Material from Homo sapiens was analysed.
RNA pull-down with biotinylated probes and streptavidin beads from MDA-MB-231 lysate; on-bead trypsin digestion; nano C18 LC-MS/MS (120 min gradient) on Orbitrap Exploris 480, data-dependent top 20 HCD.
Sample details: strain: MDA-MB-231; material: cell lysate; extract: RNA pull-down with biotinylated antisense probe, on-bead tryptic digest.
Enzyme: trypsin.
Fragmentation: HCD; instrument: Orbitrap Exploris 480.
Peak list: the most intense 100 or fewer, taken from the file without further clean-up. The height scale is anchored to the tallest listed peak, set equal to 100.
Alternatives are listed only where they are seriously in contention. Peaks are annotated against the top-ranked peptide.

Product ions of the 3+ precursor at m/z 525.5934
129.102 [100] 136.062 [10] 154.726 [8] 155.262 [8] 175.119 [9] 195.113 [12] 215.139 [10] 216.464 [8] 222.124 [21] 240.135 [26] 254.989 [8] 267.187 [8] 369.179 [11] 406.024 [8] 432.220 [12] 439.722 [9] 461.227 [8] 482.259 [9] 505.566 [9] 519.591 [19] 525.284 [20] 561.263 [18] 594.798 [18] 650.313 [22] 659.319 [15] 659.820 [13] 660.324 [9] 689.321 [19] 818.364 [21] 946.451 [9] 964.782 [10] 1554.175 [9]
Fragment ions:
175.12,y1
432.22,y3
561.26,y4
689.32,y5
818.36,y6
946.45,y7
594.80,y9(2+)
659.32,y10(2+)
650.31,y10-18(2+)
240.14,b2-18
369.18,b3-18
482.26,b4-18
519.59,precursor-18(3+)
659.82,y10(2+)+i
660.32,y10(2+)+2i
Sequence: EKELEKEQEQER
Estimated probability: 99%
PTMs: none | Elemental formula: C64H107N19O27 | Share of listed intensity explained: 47% | Backbone bonds with an ion: 8 of 11 | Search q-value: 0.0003 | From protein: Protein PRRC2C (PRRC2C, Q9Y520) | Location: 516-527 | Organism: Homo sapiens